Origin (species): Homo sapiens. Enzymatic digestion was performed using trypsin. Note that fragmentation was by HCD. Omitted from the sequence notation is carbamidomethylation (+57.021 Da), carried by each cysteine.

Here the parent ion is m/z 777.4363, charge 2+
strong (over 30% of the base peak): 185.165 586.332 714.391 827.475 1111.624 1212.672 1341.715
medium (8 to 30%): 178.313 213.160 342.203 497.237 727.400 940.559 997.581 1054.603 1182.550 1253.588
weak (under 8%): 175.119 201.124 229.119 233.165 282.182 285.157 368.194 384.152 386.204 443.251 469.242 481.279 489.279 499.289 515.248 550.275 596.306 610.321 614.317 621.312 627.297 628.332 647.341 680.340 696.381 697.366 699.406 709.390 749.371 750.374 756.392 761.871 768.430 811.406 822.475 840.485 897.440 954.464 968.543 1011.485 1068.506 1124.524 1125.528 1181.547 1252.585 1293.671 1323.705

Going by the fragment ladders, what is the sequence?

The 2+ precursor ion, m/z 777.4363, has neutral mass 1552.858 Da.

From a start of water plus a proton (19.018), the y ions read from the C-terminal end:
y1 175.119: +156.101 = R
y? 489.279: +314.160 = perhaps K + W (order unknown)
y? 586.332: +97.053 = P
y? 714.391: +128.059 = Q
y? 827.475: +113.084 = L/I
y? 940.559: +113.084 = L/I
y? 997.581: +57.022 = G
y? 1054.603: +57.022 = G
y? 1111.624: +57.021 = G
y? 1212.672: +101.048 = T
y? 1341.715: +129.043 = E
Step from the last y ion to MH+: 212.15 = perhaps L/I + V (order unknown)

From the N-terminus, the b series, with one proton (1.007) as its origin:
b2 213.160: +212.153 = perhaps L/I + V (order unknown)
b3 342.203: +129.043 = E
b4 443.251: +101.048 = T
b? 614.317: +171.066 = perhaps G + N (order unknown)
b? 727.400: +113.083 = L/I
b? 840.485: +113.085 = L/I
b? 968.543: +128.058 = Q

Sequence with mass gaps: {212.153}ETGGGLLQP{314.160}R. Leu and Ile weigh the same, so both are written L.

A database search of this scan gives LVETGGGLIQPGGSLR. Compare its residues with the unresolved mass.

212.153 Da is LV, whose residues add up to 212.152.
314.160 Da is GGSL, whose residues add up to 314.159.
Total: 1552.857 Da calculated, 1552.858 Da from the precursor.

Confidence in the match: 99%
Peak assignments:
- 586.33: y6
- 714.39: y7
- 827.48: y8
- 1111.62: y12
- 1212.67: y13
- 1341.72: y14
- 185.17: a2
- 213.16: b2
- 1054.60: y11
- 997.58: y10
- 940.56: y9
- 727.40: b8
- 342.20: b3
- 840.49: b9
- 709.39: b8-18
- 614.32: b7
- 1323.71: y14-18
- 697.37: y7-17
- 175.12: y1
- 699.41: a8
- 596.31: b7-18
- 443.25: b4
- 696.38: y7-18
- 968.54: b10
- 499.29: y10(2+)
- 229.12: int. VE
- 822.48: b9-18
- 489.28: y5
- 201.12: int. SL
- 768.43: precursor-18(2+)
- 285.16: int. GGGL